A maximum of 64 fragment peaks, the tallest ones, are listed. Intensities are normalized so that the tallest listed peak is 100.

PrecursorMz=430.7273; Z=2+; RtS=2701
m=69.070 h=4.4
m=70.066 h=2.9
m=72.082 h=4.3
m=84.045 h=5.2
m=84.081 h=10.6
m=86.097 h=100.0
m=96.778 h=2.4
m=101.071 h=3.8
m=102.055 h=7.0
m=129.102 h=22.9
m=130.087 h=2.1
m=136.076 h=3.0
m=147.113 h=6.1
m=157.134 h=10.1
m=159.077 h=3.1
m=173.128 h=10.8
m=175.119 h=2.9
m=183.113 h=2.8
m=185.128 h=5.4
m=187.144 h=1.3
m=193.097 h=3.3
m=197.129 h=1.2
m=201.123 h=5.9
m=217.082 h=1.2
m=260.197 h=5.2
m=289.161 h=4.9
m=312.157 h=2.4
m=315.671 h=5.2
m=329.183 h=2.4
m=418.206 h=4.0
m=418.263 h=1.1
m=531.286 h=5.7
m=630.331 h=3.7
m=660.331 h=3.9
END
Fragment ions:
m/z 175.119: y1
m/z 289.161: y2
m/z 418.206: y3
m/z 531.286: y4
m/z 660.331: y5
m/z 201.123: b2
m/z 183.113: b2-H2O
m/z 312.157: b3-H2O
m/z 173.128: a2
m/z 217.082: int SE
m/z 84.045: Imm-E-H2O
m/z 86.097: Imm-L/I
m/z 102.055: Imm-E
Proposed peptide: ISELENR (99%)
Elemental formula: C35H61N11O14 | Explained intensity: 60% | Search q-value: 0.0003 | Protein match: Ubiquinone biosynthesis accessory factor UbiK (ubiK, Q46868) | Position in protein: 73-79 | Measured neutral mass: 859.440 Da

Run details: Organisms in this study: Escherichia coli and Bacillus subtilis subsp. subtilis 6051-HGW. Experimental condition: strain: K12; material: cells; medium: M9 minimal medium with glucose; treatment: glucose-2-13C labeling; dose: 0% 13C2 glucose (natural abundance). The proteins underwent trypsin digestion. How were the spectra acquired? On Q Exactive Plus, using HCD.